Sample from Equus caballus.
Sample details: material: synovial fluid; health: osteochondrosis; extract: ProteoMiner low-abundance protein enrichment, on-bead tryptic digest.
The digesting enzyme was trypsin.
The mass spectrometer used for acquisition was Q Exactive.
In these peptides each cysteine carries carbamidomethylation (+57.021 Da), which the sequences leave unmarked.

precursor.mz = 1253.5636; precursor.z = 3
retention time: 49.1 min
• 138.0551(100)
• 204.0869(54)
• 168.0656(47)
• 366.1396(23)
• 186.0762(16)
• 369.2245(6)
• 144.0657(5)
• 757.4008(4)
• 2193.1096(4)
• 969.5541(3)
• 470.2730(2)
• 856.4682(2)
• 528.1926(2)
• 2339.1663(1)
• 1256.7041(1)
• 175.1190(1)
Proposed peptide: FIN[+1768.6395]ETESTVIVTWTPPR (probable)
Theoretical neutral mass: 3757.6603 Da
Precursor mass error: +2.3 ppm
Organism: Equus caballus
Measured neutral mass: 3757.669 Da
Interpreted peaks:
m/z 138.0551: HexNAc fragment oxonium
m/z 204.0869: HexNAc oxonium
m/z 168.0656: HexNAc-2H2O oxonium
m/z 366.1396: HexHexNAc oxonium
m/z 186.0762: HexNAc-H2O oxonium
m/z 369.2245: y3
m/z 144.0657: HexNAc fragment oxonium
m/z 757.4008: y6
m/z 2193.1096: Y1
m/z 969.5541: y8
m/z 470.2730: y4
m/z 856.4682: y7
m/z 528.1926: Hex2HexNAc oxonium
m/z 2339.1663: Y1+Fuc
m/z 1256.7041: y11
m/z 175.1190: y1